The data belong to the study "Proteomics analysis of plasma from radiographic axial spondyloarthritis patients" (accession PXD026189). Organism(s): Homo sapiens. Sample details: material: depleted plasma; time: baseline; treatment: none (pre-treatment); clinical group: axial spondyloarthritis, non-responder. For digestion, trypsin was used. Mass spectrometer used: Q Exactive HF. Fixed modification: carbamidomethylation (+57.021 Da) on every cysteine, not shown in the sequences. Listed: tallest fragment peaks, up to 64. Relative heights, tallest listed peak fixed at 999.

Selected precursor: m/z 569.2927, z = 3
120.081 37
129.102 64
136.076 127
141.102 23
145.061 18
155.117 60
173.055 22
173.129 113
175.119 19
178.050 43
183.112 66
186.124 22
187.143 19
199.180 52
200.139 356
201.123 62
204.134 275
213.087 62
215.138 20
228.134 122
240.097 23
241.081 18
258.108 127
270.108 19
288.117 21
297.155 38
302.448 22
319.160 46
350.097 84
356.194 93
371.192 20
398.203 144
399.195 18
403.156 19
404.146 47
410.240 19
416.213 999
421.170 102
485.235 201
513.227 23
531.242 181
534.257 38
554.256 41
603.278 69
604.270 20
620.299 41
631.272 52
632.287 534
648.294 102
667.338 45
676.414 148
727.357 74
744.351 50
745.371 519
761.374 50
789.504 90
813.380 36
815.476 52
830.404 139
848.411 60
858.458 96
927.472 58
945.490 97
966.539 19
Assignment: NIQEYLSILTDPDGK (0.99)
Modified residues: none; Calculated mass: 1704.8570 Da; Mass error: -0.4 ppm; Bond coverage: 12 of 14; Protein: Apolipoprotein B-100 (APOB, P04114); Residues the ladder does not order: N1-I2, G14-K15
Explained peaks:
- 204.134: y2
- 319.160: y3
- 416.213: y4
- 531.242: y5
- 632.287: y6
- 745.371: y7
- 858.458: y8
- 945.490: y9
- 228.134: b2
- 356.194: b3
- 485.235: b4
- 648.294: b5
- 761.374: b6
- 848.411: b7
- 129.102: y1-H2O
- 186.124: y2-H2O
- 398.203: y4-H2O
- 513.227: y5-H2O
- 727.357: y7-H2O
- 927.472: y9-H2O
- 667.338: y12-NH3^2
- 631.272: b5-NH3
- 744.351: b6-NH3
- 830.404: b7-H2O
- 200.139: a2
- 620.299: a5
- 145.061: internal-DG-CO
- 173.055: internal-DG
- 173.129: internal-LS-CO
- 183.112: internal-LS-H2O
- 187.143: internal-LT-CO
- 201.123: internal-LS
- 213.087: internal-DP
- 215.138: internal-LT
- 240.097: internal-QE-H2O
- 258.108: internal-QE
- 270.108: internal-PDG
- 371.192: internal-IQE
- 421.170: internal-QEY
- 534.257: internal-IQEY
- 136.076: immonium Y